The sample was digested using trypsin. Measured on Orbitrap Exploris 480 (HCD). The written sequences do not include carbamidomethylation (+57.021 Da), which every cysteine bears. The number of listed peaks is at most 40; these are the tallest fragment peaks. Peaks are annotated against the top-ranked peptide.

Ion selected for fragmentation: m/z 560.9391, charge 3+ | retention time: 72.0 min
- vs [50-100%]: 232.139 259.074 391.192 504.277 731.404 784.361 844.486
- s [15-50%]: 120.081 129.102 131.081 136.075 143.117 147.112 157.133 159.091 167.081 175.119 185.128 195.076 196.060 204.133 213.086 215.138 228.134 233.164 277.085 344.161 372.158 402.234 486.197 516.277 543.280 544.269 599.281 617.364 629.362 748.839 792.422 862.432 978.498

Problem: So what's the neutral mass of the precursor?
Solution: 1679.795 Da = 3 × (m/z − 1.00728).

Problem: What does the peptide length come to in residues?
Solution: Its length is 14 residues.

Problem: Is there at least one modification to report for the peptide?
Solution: None to report.

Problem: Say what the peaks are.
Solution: 147.112 = y1; 204.133 = y2; 402.234 = y4; 516.277 = y5; 629.362 = y6; 792.422 = y7; 978.498 = y8; 748.839 = y12(2+); 784.361 = y13(2+); 185.128 = b2; 129.102 = y1-18; 157.133 = a2; 136.075 = Y immonium; 159.091 = W immonium

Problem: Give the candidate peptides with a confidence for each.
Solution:
1. IADDCKWYINPTGK, 99%

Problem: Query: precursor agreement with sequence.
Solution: A theoretical m/z of 560.9399 puts the error at -1.3 ppm.